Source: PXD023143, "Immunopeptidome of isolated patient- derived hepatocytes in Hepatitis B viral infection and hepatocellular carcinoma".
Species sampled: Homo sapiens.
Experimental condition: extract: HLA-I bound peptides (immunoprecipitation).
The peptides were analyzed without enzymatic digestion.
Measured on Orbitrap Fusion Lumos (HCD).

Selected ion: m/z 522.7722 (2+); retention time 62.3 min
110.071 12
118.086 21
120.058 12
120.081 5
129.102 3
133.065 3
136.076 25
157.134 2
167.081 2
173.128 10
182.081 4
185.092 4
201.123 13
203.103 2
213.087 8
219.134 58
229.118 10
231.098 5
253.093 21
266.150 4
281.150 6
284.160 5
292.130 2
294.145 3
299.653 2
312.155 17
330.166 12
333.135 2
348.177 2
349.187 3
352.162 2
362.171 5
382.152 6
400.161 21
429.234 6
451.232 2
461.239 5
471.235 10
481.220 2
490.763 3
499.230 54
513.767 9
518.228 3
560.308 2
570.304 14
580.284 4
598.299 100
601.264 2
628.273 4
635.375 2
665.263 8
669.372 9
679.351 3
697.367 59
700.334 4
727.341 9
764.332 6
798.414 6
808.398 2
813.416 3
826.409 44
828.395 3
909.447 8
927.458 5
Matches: {"HDFVVVETV": "99%"}
Calculated mass: 1043.5288 Da
Matched intensity: 77%
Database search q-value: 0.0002
Protein: Splicing factor 3A subunit 1 (SF3A1, Q15459)
Position in protein: 277-285
Organism: Homo sapiens
Order taken from the database: H1-D2
Fragment matches: 118.086 y1, 219.134 y2, 348.177 y3, 253.093 b2, 400.161 b3, 499.230 b4, 598.299 b5, 299.653 b5^2, 697.367 b6, 349.187 b6^2, 826.409 b7, 927.458 b8, 201.123 y2-H2O, 330.166 y3-H2O, 429.234 y4-H2O, 382.152 b3-H2O, 481.220 b4-H2O, 580.284 b5-H2O, 679.351 b6-H2O, 808.398 b7-H2O, 909.447 b8-H2O, 471.235 a4, 570.304 a5, 669.372 a6, 798.414 a7, 513.767 precursor-H2O^2, 203.103 ET-CO internal, 213.087 ET-H2O internal, 229.118 VE internal, 231.098 ET internal, 362.171 DFV internal, 461.239 DFVV internal, 110.071 H immonium, 120.081 F immonium